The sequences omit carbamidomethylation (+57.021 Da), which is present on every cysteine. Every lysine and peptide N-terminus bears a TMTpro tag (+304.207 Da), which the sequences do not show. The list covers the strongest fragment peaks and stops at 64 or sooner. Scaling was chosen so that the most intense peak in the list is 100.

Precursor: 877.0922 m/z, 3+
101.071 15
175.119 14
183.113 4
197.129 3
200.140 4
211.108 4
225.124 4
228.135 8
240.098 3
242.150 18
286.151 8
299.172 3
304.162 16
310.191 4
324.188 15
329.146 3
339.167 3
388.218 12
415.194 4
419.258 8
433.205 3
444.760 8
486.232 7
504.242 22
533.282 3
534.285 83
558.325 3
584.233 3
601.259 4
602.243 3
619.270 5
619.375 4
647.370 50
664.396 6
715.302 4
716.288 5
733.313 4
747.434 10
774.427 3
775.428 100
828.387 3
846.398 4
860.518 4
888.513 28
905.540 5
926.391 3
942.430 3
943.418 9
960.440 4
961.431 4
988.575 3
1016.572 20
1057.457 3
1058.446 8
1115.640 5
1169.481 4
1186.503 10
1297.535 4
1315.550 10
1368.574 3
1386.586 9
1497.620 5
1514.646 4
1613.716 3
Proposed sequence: no confident match

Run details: The sample is from Mus musculus. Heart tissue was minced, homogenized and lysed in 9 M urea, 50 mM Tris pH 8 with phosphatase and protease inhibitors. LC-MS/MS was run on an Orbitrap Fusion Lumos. For digestion, trypsin was used. Fragmentation was carried out by HCD, with Orbitrap Fusion Lumos as the instrument.